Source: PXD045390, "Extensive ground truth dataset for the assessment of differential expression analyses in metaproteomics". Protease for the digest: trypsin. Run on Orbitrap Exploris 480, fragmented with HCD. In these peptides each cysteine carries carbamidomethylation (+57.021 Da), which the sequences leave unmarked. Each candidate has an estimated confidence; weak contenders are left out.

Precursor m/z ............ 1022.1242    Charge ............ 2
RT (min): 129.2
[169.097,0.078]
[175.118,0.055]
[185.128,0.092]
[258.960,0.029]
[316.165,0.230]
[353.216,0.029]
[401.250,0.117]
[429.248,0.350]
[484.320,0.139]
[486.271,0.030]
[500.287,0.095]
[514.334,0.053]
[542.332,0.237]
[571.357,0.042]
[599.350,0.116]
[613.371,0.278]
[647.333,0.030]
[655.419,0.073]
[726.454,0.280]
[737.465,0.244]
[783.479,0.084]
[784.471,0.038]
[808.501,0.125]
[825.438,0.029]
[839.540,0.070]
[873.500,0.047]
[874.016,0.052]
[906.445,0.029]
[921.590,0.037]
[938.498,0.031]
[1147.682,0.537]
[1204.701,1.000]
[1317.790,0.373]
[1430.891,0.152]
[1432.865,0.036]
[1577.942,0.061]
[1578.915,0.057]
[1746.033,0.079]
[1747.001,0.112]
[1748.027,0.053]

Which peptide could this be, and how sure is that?
LAIPAFLIGPEIAPGVPVLR (99%)

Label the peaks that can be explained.
175.118 (y1); 484.320 (y4); 737.465 (y7); 808.501 (y8); 921.590 (y9); 1147.682 (y11); 1204.701 (y12); 1317.790 (y13); 1577.942 (y15); 1746.033 (y17); 185.128 (b2); 613.371 (b6); 726.454 (b7); 839.540 (b8); 169.097 (int PA); 316.165 (int PAF); 353.216 (int AIPA); 429.248 (int IPAF); 542.332 (int PAFLI)

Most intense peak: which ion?
Identity of m/z 1204.701: y12 - the last 12 residues (GPEIAPGVPVLR), charge 1+.